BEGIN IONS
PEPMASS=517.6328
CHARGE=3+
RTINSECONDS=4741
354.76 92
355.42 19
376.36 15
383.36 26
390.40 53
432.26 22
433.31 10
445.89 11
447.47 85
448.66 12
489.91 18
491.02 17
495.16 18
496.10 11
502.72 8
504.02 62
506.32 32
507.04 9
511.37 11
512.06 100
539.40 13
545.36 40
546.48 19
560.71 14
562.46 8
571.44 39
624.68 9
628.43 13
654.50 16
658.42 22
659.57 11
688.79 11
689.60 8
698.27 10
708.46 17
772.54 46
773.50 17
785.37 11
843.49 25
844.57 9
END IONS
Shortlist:
#1 [+229.1629]-LVEHANLIQER	99%
Calculated monoisotopic mass: 1549.8779 Da; Mass error: -0.9 ppm; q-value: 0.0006; Taxon: Sparus aurata
Fragment assignments: {"354.76": "b4 2+", "390.40": "b5 2+", "432.26": "y3", "447.47": "b6 2+", "504.02": "b7 2+", "512.06": "parent-H2O 3+", "545.36": "y4", "546.48": "y4 13C", "560.71": "b8 2+", "571.44": "b3", "624.68": "b9 2+", "658.42": "y5", "659.57": "y5 13C", "708.46": "b4", "772.54": "y6", "773.50": "y6 13C", "843.49": "y7", "844.57": "y7 13C"}

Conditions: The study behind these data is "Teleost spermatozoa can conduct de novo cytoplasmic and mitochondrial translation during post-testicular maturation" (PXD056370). Sample from Sparus aurata. Protease used: trypsin. Precursor fragmentation: CID. Fragments were measured at unit resolution, so match them within 0.5 m/z.